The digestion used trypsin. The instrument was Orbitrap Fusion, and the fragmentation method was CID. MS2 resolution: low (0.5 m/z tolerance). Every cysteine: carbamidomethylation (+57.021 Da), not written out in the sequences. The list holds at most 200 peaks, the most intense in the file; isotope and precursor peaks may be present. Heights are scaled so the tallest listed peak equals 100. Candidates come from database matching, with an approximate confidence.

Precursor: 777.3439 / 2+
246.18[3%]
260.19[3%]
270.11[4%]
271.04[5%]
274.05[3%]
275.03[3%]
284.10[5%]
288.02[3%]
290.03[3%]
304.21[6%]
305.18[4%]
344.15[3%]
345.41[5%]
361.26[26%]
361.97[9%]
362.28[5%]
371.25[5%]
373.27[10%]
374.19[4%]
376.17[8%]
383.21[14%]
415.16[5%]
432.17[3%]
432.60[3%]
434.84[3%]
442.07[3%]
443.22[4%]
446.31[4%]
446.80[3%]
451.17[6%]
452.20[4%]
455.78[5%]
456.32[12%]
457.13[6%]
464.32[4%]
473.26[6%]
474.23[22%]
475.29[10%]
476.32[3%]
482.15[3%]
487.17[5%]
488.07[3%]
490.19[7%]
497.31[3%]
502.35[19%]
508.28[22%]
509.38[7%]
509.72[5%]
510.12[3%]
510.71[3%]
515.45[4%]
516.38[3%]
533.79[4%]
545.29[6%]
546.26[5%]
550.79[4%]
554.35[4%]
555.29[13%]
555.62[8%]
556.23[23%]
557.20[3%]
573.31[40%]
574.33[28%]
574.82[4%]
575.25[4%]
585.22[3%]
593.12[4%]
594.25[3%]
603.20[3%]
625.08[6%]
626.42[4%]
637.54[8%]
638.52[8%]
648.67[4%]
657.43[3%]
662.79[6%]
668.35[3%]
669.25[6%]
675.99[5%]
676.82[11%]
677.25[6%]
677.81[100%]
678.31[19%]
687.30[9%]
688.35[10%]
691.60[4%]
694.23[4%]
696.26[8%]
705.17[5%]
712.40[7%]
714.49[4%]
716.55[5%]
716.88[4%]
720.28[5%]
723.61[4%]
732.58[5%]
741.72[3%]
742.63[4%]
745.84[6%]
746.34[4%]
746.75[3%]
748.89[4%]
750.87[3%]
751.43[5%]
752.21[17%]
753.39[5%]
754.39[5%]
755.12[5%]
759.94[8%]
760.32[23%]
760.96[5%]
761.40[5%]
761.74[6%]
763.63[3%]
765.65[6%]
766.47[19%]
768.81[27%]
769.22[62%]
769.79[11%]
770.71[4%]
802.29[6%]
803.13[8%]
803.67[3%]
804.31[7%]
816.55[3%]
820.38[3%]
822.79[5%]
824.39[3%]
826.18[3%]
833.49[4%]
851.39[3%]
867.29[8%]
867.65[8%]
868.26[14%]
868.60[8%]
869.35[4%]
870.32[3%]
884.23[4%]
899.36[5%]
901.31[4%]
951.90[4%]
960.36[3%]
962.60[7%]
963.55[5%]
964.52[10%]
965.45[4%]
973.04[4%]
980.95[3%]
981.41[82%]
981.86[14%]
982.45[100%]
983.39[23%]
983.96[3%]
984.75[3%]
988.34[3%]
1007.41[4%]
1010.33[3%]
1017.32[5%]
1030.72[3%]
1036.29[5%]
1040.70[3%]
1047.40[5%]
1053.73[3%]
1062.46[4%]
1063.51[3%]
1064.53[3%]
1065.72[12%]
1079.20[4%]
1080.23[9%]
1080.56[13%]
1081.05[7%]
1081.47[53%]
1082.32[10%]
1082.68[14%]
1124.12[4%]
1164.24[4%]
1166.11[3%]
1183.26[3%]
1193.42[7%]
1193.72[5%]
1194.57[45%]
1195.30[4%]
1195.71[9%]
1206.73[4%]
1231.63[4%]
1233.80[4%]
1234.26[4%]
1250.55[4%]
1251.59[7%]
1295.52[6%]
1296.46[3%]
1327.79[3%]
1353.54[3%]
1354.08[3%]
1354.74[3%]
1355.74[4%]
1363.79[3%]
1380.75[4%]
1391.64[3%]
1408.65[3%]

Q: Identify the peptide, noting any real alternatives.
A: SICLVNDDEGFER - 99%

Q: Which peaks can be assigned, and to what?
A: 304.21: y2+; 361.26: b3+; 446.31: a4+; 451.17: y3+; 456.32: b4-H2O+; 474.23: b4+; 475.29: b4+ isotope; 508.28: y4+; 509.38: y4+ isotope; 555.29: b5-H2O+; 573.31: b5+; 637.54: y5+; 687.30: b6+; 752.21: y6+; 753.39: y6+ isotope; 769.22: p-NH3++; 867.29: y7+; 981.41: y8+; 1080.56: y9+; 1250.55: b11+